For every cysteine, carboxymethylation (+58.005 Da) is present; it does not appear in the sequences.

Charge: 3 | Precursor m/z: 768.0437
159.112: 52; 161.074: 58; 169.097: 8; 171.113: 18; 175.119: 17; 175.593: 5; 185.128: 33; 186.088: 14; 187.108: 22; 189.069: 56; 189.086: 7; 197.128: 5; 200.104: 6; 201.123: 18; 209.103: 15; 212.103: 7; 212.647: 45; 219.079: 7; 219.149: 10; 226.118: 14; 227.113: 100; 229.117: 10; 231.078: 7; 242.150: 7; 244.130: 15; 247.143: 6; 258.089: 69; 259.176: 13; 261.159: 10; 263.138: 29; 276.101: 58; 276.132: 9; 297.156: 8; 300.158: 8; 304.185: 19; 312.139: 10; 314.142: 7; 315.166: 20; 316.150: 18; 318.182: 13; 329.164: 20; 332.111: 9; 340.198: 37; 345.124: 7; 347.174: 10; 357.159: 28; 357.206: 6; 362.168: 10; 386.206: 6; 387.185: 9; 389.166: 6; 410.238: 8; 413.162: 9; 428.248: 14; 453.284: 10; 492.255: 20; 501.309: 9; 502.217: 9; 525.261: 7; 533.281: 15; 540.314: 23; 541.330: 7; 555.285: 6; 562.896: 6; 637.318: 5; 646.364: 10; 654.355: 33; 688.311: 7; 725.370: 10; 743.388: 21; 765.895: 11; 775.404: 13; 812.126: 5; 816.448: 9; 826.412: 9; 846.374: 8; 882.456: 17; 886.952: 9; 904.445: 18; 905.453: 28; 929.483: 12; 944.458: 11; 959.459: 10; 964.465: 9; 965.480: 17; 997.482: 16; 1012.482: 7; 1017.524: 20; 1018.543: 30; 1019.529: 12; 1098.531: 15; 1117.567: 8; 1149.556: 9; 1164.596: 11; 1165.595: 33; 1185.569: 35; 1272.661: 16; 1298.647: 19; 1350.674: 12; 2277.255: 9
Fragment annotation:
227.11	y2 +AH
340.20	y3 +I
453.28	y4 +L
540.31	y5 +S
654.36	y6 +N
882.46	y8 +DL
997.48	y9 +D
1098.53	y10 +T
1185.57	y11 +S
1298.65	y12 +L
964.47	y18^2+
189.07	b2 +GM
276.10	b3 +S
1117.57	b11
209.10	y2-H2O
637.32	y6-NH3
258.09	b3-H2O
357.16	b4-H2O
161.07	a2
315.17	int(ADK)
316.15	int(SDL)
332.11	int(TDD)
387.19	int(SDLA)
389.17	int(SVSD)
428.25	int(LADK)
Top hit: GMSVSDLADKLSTDDLNSLIAH
Match probability: 99%
Modified residues: none; Elemental formula: C96H160N26O37S; Calculated mass: 2301.1158 Da; Error: -2.9 ppm; Share of listed intensity explained: 41%; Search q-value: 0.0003; Source protein: MICOS complex subunit MIC60 (IMMT, U3CNY6); Location: 386-407

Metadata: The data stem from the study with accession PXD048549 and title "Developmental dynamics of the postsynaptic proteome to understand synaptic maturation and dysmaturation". Species listed for the study: Callithrix jacchus and Mus musculus. Digested with trypsin. Spectra were recorded on Q Exactive HF-X using HCD fragmentation.